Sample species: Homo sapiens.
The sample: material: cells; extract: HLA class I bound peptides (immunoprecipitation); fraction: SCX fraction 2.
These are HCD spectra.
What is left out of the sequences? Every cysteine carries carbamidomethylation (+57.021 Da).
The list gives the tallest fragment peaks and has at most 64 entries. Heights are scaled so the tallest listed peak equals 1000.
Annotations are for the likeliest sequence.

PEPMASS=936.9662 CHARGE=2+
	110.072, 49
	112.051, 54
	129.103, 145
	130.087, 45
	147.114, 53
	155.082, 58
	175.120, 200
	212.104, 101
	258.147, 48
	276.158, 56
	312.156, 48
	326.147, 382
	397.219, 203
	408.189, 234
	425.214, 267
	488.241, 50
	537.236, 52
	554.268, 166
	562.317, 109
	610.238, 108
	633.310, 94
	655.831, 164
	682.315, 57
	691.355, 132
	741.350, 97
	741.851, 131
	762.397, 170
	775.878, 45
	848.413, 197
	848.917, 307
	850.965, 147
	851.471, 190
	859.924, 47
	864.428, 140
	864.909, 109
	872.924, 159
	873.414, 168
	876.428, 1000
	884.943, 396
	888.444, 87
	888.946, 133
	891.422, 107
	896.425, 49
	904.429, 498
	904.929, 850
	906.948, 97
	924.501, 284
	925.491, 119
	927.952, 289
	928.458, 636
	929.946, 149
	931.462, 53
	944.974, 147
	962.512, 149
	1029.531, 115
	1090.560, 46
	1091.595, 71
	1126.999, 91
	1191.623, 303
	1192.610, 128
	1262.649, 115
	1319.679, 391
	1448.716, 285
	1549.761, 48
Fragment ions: y1-H2O at 129.103, y1-NH3 at 130.087, y1 at 147.114, b2 at 155.082, b3 at 212.104, b4 at 326.147, a5 at 397.219, b5-NH3 at 408.189, b5 at 425.214, b6-NH3 at 537.236, y4 at 562.317, b8 at 682.315, y5 at 691.355, y6 at 762.397, y16 2+ at 859.924, y17 2+ at 888.444, y17 2+ M+1 at 888.946, prec-H2O 2+ at 927.952, prec-NH3 2+ at 928.458, y8 at 962.512, y9 at 1090.560, y10 at 1191.623, y11 at 1262.649, y12 at 1319.679, y13 at 1448.716
Top candidate: PGGNVEGATQSLAEQMRK
Probability: 99%
PTMs: none
Molecular formula: C76H129N25O28S
Calculated mass: 1871.9160 Da
Bond coverage: 14 of 17
From protein: Sequestosome-1 (SQSTM1, Q13501)
Order not fixed by the main ion series: S11-L12, Q15-R17